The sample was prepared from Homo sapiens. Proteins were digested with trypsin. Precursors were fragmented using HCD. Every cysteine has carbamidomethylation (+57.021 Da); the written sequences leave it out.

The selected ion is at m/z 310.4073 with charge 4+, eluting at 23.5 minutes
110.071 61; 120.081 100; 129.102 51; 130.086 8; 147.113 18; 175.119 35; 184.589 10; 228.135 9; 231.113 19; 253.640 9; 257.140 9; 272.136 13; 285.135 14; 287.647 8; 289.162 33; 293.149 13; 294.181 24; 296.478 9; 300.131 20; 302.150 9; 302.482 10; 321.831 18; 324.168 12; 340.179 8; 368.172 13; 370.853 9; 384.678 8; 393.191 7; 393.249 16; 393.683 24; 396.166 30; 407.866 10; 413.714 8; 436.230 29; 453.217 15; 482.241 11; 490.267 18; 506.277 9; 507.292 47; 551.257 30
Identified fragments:
  110.07 imm H
  120.08 imm F
  175.12 y1
  257.14 int FH-CO
  272.14 y2-NH3
  285.14 int FH
  289.16 y2
  321.83 y7+++
  340.18 y5++
  370.85 y8+++
  393.19 b6-H2O++
  393.68 b6-NH3++
  396.17 b3-NH3
  413.71 y6++
  436.23 y3
  482.24 y7++
  551.26 y4
Proposed sequence: QFHFKDFNR
Certainty: 99%
Other candidates: n/a
Theoretical neutral mass: 1237.5992 Da
Precursor mass error: +0.7 ppm
Source protein: Pterin-4-alpha-carbinolamine dehydratase (PCBD1, P61457)
Protein positions: 37-45
Measured neutral mass: 1237.600 Da